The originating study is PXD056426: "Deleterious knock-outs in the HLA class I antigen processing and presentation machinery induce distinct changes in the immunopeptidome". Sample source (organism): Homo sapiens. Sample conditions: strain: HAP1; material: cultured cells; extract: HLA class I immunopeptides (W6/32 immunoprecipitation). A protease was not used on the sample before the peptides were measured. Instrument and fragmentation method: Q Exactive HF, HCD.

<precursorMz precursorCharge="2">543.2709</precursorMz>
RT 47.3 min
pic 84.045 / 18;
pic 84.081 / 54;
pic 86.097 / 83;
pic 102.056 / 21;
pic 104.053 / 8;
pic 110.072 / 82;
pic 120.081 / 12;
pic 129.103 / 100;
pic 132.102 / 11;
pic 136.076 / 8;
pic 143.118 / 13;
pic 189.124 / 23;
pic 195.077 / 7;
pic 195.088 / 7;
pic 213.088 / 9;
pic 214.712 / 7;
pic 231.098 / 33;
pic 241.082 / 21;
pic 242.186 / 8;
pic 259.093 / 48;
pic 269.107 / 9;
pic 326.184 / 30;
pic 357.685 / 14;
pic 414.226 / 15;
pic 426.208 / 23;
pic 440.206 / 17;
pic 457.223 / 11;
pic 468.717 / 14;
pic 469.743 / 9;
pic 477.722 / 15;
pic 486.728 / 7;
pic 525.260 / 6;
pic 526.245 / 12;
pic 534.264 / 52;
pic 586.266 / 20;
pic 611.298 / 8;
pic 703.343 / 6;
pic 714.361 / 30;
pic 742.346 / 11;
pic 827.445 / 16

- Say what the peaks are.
  - 86.097: immonium L/I
- 110.072: immonium H
- 84.081: immonium K-NH3
- 534.264: precursor-H2O++
- 259.093: b2
- 231.098: a2
- 714.361: y6
- 326.184: y3
- 189.124: y2
- 241.082: b2-H2O
- 102.056: a1
- 586.266: y5
- 84.045: immonium E-H2O
- 440.206: b7-H2O++
- 827.445: y7
- 414.226: y7++
- 477.722: b8++
- 357.685: y6++
- 468.717: b8-H2O++
- 526.245: internal-KEMH
- 132.102: y1
- 742.346: b6-H2O
- 457.223: y4
- 469.743: y8-H2O++
- 269.107: internal-MH
- 104.053: immonium M
- 242.186: internal-IK
- 195.088: internal-HG

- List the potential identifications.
  EEIKEMHGL (99%)

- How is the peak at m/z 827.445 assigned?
  That's y7 at m/z 827.445, in other words the last 7 residues (IKEMHGL), charge 1+.

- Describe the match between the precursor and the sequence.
  Compared with the calculated m/z (543.2684), the error amounts to +4.6 ppm.